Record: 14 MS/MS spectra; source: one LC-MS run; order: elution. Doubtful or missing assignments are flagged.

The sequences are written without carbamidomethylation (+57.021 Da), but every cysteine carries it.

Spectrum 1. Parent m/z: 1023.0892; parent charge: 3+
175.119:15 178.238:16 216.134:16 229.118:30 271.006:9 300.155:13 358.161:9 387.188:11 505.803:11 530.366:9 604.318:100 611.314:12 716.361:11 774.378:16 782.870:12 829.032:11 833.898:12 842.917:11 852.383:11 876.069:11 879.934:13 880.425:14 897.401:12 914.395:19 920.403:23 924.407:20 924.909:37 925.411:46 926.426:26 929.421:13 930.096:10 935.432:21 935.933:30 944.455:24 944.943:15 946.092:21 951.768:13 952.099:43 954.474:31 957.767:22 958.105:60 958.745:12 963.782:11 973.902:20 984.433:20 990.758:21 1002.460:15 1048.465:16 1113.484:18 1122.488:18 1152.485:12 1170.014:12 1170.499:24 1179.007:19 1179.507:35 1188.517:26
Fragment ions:
- 175.119: y1
- 229.118: b2
- 300.155: b3
- 604.318: y11²⁺
- 611.314: b6-H3PO4
- 716.361: y7
- 920.403: y17-NH3²⁺
- 954.474: y9
- 984.433: b9-H3PO4
- 1170.499: b11-H3PO4
Leading candidate: IDAS(ph)KNEEDEGHSNSS(ph)PRHTEAAAAQR, 0.65; alternatively IDASKNEEDEGHS(ph)NSS(ph)PRHTEAAAAQR, 0.05; alternatively IDAS(ph)KNEEDEGHS(ph)NSSPRHTEAAAAQR, 0.05; alternatively IDASKNEEDEGHSNS(ph)S(ph)PRHTEAAAAQR, 0.05; alternatively another sequence or form, 0.20
Too few site-determining ions to place the modification firmly.

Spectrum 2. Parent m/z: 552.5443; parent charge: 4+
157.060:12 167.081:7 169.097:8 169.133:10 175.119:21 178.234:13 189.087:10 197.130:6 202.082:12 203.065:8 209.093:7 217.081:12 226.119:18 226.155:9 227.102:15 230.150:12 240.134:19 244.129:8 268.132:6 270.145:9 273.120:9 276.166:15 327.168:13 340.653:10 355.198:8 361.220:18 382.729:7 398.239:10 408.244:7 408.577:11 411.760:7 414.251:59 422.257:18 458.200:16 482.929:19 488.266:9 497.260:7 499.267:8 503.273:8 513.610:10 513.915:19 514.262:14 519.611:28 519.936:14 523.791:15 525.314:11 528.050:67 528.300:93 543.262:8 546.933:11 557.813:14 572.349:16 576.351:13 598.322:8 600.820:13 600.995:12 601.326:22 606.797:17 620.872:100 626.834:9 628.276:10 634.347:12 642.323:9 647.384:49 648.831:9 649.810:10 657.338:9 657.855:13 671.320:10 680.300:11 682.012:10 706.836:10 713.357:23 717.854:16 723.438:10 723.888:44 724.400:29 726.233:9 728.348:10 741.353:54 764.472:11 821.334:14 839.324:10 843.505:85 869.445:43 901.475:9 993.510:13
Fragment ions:
- 175.119: y1
- 270.145: internal PAT
- 355.198: internal PVAS
- 361.220: y3
- 398.239: internal KPAT
- 414.251: y12³⁺
- 422.257: y8²⁺
- 528.050: p-H3PO4⁴⁺
- 528.300: p-H3PO4⁴⁺ M+1
- 572.349: y11²⁺
- 576.351: y5
- 620.872: y12²⁺
- 628.276: b6-H3PO4
- 647.384: y6
- 741.353: b7-H3PO4
- 839.324: b7
- 843.505: y8
- 869.445: b8-H3PO4
Leading candidate: ADS(ph)RESLKPATKPVASKSVR, 0.50; alternatively ADSRES(ph)LKPATKPVASKSVR, 0.40
Too few site-determining ions to place the modification firmly.

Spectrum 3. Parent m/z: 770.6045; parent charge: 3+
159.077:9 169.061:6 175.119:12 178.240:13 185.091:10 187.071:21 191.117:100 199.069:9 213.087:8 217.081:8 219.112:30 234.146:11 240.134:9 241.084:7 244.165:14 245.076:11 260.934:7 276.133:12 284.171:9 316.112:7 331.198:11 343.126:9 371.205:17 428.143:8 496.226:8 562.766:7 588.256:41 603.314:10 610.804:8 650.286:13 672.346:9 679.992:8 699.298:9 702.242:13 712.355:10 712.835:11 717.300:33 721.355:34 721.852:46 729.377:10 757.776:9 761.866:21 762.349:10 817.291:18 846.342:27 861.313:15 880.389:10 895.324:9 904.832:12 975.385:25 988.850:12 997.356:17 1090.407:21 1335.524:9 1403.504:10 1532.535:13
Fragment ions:
- 159.077: internal GE-CO
- 169.061: internal GE-H2O
- 187.071: internal GE
- 191.117: a2
- 199.069: internal ES-H2O
- 217.081: internal ES
- 219.112: b2
- 245.076: internal DE
- 276.133: b3
- 284.171: y2
- 316.112: internal EEG
- 371.205: y3
- 588.256: y5
- 699.298: y6-H2O
- 702.242: y12-H3PO4²⁺
- 717.300: y6
- 817.291: y14-H3PO4²⁺
- 846.342: y7
- 975.385: y8
- 997.356: y18-H3PO4²⁺
- 1090.407: y9
- 1403.504: y12-H3PO4
- 1532.535: y13-H3PO4
Leading candidate: AFGESSTES(ph)DEDEEEGCSHK, 0.90

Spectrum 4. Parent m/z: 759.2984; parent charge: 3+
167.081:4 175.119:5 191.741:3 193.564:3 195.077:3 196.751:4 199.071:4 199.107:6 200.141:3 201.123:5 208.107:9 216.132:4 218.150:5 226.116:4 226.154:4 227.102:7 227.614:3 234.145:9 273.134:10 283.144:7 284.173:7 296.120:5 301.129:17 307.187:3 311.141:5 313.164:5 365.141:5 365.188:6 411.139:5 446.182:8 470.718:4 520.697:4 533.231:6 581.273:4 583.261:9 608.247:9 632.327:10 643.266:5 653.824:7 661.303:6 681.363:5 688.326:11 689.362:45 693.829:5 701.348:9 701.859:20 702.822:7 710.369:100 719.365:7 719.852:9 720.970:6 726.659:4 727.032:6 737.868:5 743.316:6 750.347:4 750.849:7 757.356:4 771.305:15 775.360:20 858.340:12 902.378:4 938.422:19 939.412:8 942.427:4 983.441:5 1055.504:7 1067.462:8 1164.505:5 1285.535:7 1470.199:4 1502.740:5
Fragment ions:
- 273.134: a2
- 284.173: y2
- 301.129: b2
- 446.182: b3-H2O
- 608.247: b5
- 688.326: y6
- 743.316: a6
- 757.356: y7-H2O
- 771.305: b6
- 775.360: y7
- 858.340: b7
- 938.422: y8
- 1067.462: y9
- 1164.505: y10
Leading candidate: HYYSGYSSS(ph)PEYSSESTHK, 0.75; alternatively HYYSGYSS(ph)SPEYSSESTHK, 0.25
Too few site-determining ions to place the modification firmly.

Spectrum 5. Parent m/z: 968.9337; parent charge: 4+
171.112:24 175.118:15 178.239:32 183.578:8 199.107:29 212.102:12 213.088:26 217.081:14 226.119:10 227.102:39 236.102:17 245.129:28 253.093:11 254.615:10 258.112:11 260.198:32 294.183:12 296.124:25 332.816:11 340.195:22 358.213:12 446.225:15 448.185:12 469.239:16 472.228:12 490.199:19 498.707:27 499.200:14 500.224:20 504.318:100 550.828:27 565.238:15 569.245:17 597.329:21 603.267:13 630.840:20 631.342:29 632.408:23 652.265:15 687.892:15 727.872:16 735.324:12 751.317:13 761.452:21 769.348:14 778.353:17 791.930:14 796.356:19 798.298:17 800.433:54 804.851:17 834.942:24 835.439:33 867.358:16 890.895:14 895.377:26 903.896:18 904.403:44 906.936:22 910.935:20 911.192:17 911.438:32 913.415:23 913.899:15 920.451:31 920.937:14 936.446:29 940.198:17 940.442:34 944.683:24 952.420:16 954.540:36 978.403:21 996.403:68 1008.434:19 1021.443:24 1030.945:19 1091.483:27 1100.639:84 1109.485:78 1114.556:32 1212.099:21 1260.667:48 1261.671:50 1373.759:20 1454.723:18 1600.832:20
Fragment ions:
- 171.112: a2
- 199.107: b2
- 212.102: internal NP
- 213.088: internal PD
- 217.081: internal SE
- 227.102: internal PE
- 245.129: internal PF
- 260.198: y2
- 296.124: b3-H2O
- 340.195: internal PNK
- 358.213: internal PFI
- 446.225: internal KSET
- 469.239: internal PNKE
- 490.199: b10-NH3²⁺
- 498.707: b10²⁺
- 500.224: internal CPNK
- 504.318: y4
- 550.828: y9²⁺
- 565.238: b6
- 630.840: y10²⁺
- 631.342: y10²⁺ M+1
- 632.408: y5
- 652.265: b7
- 761.452: y6
- 769.348: b15-NH3²⁺
- 791.930: y13-NH3²⁺
- 800.433: y13²⁺
- 834.942: y14-H3PO4²⁺
- 835.439: y14-H3PO4²⁺ M+1
- 867.358: b9
- 978.403: b10-H2O
- 996.403: b10
- 1091.483: b11-H2O
- 1100.639: y9
- 1109.485: b11
- 1260.667: y10
- 1261.671: y10 M+1
- 1373.759: y11
Leading candidate: TPDGGHSSQEIKSETSS(ph)NPSS(ph)PEICPNKEKPFIK, 0.20; alternatively TPDGGHSSQEIKSETS(ph)SNPSS(ph)PEICPNKEKPFIK, 0.20; alternatively TPDGGHSSQEIKSETSSNPS(ph)S(ph)PEICPNKEKPFIK, 0.15; alternatively TPDGGHSSQEIKS(ph)ETSSNPSS(ph)PEICPNKEKPFIK, 0.15; alternatively another sequence or form, 0.30
Too few site-determining ions to place the modification firmly.

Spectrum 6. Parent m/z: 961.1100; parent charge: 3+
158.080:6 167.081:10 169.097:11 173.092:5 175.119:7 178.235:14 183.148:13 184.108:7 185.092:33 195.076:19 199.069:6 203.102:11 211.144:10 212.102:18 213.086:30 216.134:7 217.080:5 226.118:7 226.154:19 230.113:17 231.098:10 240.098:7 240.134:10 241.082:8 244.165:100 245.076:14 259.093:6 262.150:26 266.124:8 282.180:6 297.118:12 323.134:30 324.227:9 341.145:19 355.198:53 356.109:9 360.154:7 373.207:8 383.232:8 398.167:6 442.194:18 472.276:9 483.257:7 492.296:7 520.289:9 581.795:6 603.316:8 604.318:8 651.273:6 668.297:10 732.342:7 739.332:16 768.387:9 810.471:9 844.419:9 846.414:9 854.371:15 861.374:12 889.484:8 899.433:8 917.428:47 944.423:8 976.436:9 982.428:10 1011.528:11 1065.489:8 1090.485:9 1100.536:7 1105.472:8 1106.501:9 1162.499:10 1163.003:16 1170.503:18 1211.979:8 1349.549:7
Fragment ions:
- 175.119: y1
- 185.092: b2-H2O
- 203.102: b2
- 262.150: y2
- 360.154: y3-NH3
- 581.795: b11-NH3²⁺
- 651.273: y5-NH3
- 668.297: y5
- 739.332: y6
- 810.471: b8-H3PO4
- 854.371: y7
- 982.428: y8
- 1170.503: y10
Leading candidate: TTSKPLIS(ph)VTAQSSTESTQDAYQDSR, 0.25; alternatively TTS(ph)KPLISVTAQSSTESTQDAYQDSR, 0.20; alternatively T(ph)TSKPLISVTAQSSTESTQDAYQDSR, 0.15; alternatively TTSKPLISVTAQS(ph)STESTQDAYQDSR, 0.10; alternatively another sequence or form, 0.30
Too few site-determining ions to place the modification firmly.

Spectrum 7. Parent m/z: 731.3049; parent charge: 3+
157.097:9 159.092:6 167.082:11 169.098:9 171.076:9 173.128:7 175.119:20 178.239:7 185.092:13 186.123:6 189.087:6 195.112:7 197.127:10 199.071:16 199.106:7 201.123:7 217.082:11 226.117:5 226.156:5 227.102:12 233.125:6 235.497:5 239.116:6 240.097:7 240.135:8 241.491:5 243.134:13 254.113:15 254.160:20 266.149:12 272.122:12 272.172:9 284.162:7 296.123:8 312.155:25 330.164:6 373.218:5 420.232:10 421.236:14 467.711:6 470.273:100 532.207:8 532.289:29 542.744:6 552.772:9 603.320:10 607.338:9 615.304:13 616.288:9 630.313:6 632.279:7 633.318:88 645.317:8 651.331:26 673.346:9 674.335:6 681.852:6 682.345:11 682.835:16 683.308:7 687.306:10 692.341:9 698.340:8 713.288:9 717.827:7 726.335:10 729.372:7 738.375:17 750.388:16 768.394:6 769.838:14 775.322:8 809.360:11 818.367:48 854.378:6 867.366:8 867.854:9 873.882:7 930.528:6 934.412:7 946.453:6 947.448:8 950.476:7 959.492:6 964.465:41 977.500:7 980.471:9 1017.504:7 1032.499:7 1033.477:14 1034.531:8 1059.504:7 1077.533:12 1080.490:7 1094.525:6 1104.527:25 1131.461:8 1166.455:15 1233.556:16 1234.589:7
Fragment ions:
- 175.119: y1
- 189.087: a2
- 199.071: b2-H2O
- 217.082: b2
- 254.113: internal PSS-H2O
- 272.122: internal PSS
- 312.155: b3-H2O
- 330.164: b3
- 373.218: y3
- 470.273: y4
- 532.207: internal PSSME
- 552.772: y10-H3PO4²⁺
- 607.338: y5
- 726.335: y13-H3PO4²⁺
- 738.375: y6
- 769.838: y14-H3PO4²⁺
- 775.322: y13²⁺
- 818.367: y15-H3PO4²⁺
- 867.366: y15²⁺
- 946.453: y8-H2O
- 947.448: y8-NH3
- 964.465: y8
- 1033.477: y9-H3PO4
- 1104.527: y10-H3PO4
- 1131.461: y9
- 1233.556: y11-H3PO4
Leading candidate: ESLEPSSMEAS(ph)PEMHPPTR, 0.99

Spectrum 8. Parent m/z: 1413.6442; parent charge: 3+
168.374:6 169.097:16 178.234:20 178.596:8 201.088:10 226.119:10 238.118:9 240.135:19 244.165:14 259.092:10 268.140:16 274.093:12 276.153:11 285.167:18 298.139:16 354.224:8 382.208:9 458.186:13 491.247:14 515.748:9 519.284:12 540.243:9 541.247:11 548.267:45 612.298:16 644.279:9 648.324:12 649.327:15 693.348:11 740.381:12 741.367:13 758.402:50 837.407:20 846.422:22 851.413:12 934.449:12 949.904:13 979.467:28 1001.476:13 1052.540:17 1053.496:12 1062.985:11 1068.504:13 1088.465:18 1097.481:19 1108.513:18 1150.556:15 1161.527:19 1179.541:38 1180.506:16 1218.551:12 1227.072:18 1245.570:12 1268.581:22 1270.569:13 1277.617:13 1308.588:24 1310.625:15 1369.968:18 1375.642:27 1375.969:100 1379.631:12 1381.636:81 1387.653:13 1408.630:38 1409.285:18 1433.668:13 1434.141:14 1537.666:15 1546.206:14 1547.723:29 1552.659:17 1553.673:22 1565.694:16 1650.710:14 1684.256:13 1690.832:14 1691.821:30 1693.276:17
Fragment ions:
- 268.140: b2-NH3
- 276.153: y2
- 285.167: b2
- 354.224: a3
- 491.247: y4
- 519.284: b4
- 548.267: y5
- 612.298: internal PLGSQE
- 648.324: b5
- 740.381: y7-H2O
- 741.367: y7-NH3
- 758.402: y7
- 1052.540: y10-H3PO4
- 1108.513: y19²⁺
- 1277.617: b11
- 1375.642: y12
- 1552.659: b13
- 1553.673: b13 M+1
- 1690.832: y15-H3PO4
Leading candidate: QRPHESPCTLACDTSGPEVSQIPCRPQPQS(ph)PLGSQEK, 0.90

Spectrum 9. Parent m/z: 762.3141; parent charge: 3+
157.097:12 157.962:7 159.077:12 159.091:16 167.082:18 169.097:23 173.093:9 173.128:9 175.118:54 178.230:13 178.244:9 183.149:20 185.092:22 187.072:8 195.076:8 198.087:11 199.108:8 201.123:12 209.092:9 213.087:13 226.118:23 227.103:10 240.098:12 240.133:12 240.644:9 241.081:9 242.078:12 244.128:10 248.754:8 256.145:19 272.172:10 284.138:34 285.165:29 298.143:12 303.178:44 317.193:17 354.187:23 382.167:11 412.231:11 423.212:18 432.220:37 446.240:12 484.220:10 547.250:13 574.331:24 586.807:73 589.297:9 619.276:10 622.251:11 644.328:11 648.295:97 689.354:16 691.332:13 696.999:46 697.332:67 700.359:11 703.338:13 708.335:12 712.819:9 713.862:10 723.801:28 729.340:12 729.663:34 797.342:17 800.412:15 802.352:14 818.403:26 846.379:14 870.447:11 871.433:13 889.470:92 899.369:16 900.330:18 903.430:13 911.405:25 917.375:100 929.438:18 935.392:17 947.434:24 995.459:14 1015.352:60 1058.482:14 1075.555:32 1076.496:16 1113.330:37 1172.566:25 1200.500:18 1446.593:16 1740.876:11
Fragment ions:
- 159.091: imm W
- 175.118: y1
- 185.092: internal DP-CO
- 213.087: internal DP
- 256.145: internal PW-CO
- 284.138: internal PW
- 285.165: b2
- 303.178: y2
- 354.187: b3-H3PO4
- 432.220: y3
- 547.250: y4
- 586.807: y9²⁺
- 644.328: y10²⁺
- 648.295: y5
- 729.663: p-H3PO4³⁺
- 889.470: y7
- 900.330: b7-H3PO4
- 917.375: y14²⁺
- 1015.352: b8-H3PO4
- 1075.555: y8
- 1113.330: b8
Leading candidate: RQS(ph)SSY(ph)EDPWKITDEQR, 0.25; alternatively RQS(ph)S(ph)SYEDPWKITDEQR, 0.20; alternatively RQS(ph)SS(ph)YEDPWKITDEQR, 0.20; alternatively RQSS(ph)S(ph)YEDPWKITDEQR, 0.10; alternatively another sequence or form, 0.25
Too few site-determining ions to place the modification firmly.

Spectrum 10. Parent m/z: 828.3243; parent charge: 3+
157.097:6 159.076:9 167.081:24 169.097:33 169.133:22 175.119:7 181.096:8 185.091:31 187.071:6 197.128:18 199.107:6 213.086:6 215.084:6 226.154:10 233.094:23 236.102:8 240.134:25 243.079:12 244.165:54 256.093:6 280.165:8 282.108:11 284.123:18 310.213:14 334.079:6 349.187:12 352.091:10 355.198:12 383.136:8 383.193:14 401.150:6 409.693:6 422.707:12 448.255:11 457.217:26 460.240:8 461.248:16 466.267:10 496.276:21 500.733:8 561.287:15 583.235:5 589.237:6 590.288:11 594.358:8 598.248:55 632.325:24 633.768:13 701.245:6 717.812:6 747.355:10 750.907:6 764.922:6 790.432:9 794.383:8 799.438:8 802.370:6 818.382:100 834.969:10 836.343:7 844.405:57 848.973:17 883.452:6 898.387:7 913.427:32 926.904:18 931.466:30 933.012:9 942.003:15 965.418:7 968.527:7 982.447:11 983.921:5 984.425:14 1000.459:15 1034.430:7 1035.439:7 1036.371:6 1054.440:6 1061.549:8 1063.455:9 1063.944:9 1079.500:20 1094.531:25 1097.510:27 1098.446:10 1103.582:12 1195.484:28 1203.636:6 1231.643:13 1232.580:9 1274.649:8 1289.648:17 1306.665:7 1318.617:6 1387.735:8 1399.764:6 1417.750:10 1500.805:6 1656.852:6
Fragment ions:
- 175.119: y1
- 233.094: a2
- 243.079: b2-H2O
- 401.150: b4-H2O
- 409.693: y7²⁺
- 461.248: y4
- 590.288: y5
- 818.382: y7
- 931.466: y8
- 983.921: y17-H3PO4²⁺
- 1034.430: y18-H3PO4²⁺
- 1094.531: y9
Leading candidate: EMGTDGYS(ph)DSEHYLPMEGQTR, 0.45; alternatively EMGTDGYSDS(ph)EHYLPMEGQTR, 0.40; alternatively another sequence or form, 0.15
Too few site-determining ions to place the modification firmly.

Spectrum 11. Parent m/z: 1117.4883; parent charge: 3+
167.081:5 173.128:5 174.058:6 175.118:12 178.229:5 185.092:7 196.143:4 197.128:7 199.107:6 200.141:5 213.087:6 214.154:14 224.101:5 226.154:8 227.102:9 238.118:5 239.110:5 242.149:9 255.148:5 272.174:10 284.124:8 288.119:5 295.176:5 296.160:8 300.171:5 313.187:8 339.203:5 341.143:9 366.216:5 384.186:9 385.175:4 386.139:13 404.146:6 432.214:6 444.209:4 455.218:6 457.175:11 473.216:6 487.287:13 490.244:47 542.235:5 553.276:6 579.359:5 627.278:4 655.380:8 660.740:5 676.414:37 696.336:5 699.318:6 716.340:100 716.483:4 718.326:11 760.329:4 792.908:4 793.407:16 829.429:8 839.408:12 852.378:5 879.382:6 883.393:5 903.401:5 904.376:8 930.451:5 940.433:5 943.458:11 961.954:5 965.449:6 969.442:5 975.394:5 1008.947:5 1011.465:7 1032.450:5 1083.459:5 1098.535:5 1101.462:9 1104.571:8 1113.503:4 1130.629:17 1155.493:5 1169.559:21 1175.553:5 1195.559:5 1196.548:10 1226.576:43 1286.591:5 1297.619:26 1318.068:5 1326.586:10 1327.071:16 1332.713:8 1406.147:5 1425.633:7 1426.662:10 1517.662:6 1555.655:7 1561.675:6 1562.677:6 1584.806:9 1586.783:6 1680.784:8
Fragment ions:
- 174.058: b1
- 175.118: y1
- 284.124: internal GPE
- 288.119: internal SEA
- 341.143: internal PEN
- 384.186: internal PSAQ
- 386.139: b3-H2O
- 404.146: b3
- 457.175: b4-H2O
- 473.216: y4-NH3
- 490.244: y4
- 699.318: y6-NH3
- 716.340: y6
- 829.429: y7
- 904.376: b8
- 943.458: y8
- 1032.450: b9
- 1101.462: b10-H3PO4
- 1155.493: b23-H3PO4²⁺
- 1169.559: y10
- 1226.576: y11
- 1297.619: y12
- 1318.068: b25²⁺
- 1680.784: y16
Leading candidate: (ac)-METAKDGEQS(ph)PSEASPSAQAGPENIPEPMSR, 0.70; alternatively (ac)-METAKDGEQSPSEAS(ph)PSAQAGPENIPEPMSR, 0.15; alternatively another sequence or form, 0.15
Too few site-determining ions to place the modification firmly.

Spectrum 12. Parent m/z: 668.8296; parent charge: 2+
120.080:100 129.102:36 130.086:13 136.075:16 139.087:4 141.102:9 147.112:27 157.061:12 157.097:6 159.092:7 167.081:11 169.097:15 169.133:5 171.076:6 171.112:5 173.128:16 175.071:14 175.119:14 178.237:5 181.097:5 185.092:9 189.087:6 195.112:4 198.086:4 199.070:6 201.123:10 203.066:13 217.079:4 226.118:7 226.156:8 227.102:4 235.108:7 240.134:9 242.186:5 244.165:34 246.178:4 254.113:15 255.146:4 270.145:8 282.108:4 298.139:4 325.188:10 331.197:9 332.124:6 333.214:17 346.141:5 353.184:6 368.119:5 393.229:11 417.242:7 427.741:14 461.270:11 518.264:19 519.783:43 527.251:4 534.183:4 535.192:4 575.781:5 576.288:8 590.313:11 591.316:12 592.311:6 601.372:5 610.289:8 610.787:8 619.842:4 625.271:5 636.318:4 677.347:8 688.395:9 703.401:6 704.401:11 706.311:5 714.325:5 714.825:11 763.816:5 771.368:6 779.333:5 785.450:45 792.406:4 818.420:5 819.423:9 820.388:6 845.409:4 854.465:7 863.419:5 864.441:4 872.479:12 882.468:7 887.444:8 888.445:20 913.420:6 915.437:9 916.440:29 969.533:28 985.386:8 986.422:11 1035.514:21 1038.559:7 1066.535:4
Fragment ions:
- 173.128: a2
- 175.119: y1
- 201.123: b2
- 270.145: b3-H3PO4
- 368.119: b3
- 393.229: y7²⁺
- 417.242: y3
- 427.741: y8-H2O²⁺
- 519.783: y10-H3PO4²⁺
- 601.372: y5
- 619.842: p-H3PO4²⁺
- 688.395: y6
- 785.450: y7
- 854.465: y8-H2O
- 872.479: y8
- 969.533: y9
- 1038.559: y10-H3PO4
Leading candidate: SIS(ph)PSPSAILER, 0.99

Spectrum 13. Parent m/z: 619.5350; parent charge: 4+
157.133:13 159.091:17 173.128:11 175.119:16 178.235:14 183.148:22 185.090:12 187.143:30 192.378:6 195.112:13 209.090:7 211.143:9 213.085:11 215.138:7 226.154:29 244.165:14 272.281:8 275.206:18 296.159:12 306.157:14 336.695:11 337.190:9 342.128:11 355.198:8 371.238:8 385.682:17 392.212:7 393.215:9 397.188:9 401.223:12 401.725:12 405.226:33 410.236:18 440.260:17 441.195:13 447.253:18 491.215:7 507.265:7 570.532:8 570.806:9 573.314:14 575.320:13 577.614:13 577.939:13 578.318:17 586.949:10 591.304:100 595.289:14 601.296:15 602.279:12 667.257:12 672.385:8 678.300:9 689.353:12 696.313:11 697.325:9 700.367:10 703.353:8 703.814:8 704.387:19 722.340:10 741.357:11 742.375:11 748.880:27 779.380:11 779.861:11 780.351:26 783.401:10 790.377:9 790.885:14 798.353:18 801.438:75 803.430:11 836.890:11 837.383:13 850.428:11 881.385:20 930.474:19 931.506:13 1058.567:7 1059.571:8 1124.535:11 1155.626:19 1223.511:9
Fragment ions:
- 159.091: imm W
- 175.119: y1
- 183.148: internal PI-CO
- 185.090: internal PD-CO
- 187.143: a2
- 211.143: internal PI
- 213.085: internal PD
- 215.138: b2
- 226.154: internal PK
- 296.159: y4²⁺
- 306.157: y2
- 342.128: internal PDE
- 355.198: internal EPK
- 371.238: b3
- 401.223: y6²⁺
- 401.725: y6²⁺ M+1
- 405.226: y3
- 440.260: b4-H3PO4
- 441.195: b7-H3PO4²⁺
- 578.318: y9²⁺
- 591.304: y4
- 696.313: internal PDEPKE
- 700.367: b6-H3PO4
- 704.387: y5
- 748.880: y12²⁺
- 780.351: b6-H2O
- 798.353: b6
- 801.438: y6
- 837.383: b14-H3PO4²⁺
- 881.385: b7-H3PO4
- 930.474: y7
- 1058.567: y8
- 1059.571: y8 M+1
- 1155.626: y9
Leading candidate: TIRS(ph)PYT(ph)PDEPKEPIWVMR, 0.95

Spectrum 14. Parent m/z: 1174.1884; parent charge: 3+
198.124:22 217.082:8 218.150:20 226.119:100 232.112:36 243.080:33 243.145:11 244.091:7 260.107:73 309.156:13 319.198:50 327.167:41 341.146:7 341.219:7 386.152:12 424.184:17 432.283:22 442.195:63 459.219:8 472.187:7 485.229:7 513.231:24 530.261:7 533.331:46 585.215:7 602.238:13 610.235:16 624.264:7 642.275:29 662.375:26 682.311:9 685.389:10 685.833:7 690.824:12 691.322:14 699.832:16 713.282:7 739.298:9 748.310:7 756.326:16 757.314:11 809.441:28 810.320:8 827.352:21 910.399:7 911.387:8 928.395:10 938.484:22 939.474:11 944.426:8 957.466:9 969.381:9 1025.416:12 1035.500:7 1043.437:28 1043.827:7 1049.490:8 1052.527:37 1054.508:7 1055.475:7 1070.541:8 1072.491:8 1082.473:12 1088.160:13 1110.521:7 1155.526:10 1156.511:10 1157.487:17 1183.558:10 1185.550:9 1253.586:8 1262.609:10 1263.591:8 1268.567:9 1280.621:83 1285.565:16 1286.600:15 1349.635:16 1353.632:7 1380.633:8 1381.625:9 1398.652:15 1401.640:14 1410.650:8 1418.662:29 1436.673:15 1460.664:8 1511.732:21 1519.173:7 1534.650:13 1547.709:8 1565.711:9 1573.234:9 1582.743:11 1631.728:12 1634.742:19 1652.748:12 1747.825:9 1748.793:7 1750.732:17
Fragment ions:
- 218.150: y2
- 232.112: a2
- 260.107: b2
- 309.156: internal PQT-H2O
- 319.198: y3
- 327.167: internal PQT
- 386.152: internal CPQ
- 432.283: y4
- 442.195: internal PQTD
- 459.219: internal TDNK
- 472.187: internal PMNE
- 513.231: internal PQTDA
- 533.331: y5
- 642.275: internal PQTDAE
- 662.375: y6
- 809.441: y7
- 938.484: y8
- 1035.500: y9-NH3
- 1052.527: y9
- 1055.475: y28³⁺
- 1183.558: y10
- 1253.586: y22²⁺
- 1262.609: y11-H2O
- 1263.591: y11-NH3
- 1280.621: y11
- 1349.635: y12-H3PO4
- 1401.640: y25-H2O²⁺
- 1410.650: y25²⁺
- 1436.673: y13-H3PO4
- 1534.650: y13
- 1565.711: y14-H3PO4
- 1652.748: y15-H3PO4
- 1750.732: y15
Leading candidate: VCPQTDAENATDNKLISESS(ph)PMNEFETLTAK, 0.95

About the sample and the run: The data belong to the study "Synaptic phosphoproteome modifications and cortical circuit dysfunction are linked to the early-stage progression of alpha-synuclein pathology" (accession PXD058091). Organism of origin: Mus musculus. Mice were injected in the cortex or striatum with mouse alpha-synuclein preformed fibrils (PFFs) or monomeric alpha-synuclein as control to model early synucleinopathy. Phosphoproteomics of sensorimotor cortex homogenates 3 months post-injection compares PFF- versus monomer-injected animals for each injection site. Experimental condition: strain: C57; material: sensorimotor cortex homogenate; treatment: alpha-synuclein preformed fibrils; time: 3 months post-injection; extract: phosphopeptide enrichment (PolyMAC). The digestion used trypsin. Precursors were fragmented using HCD; instrument: Orbitrap Fusion Lumos.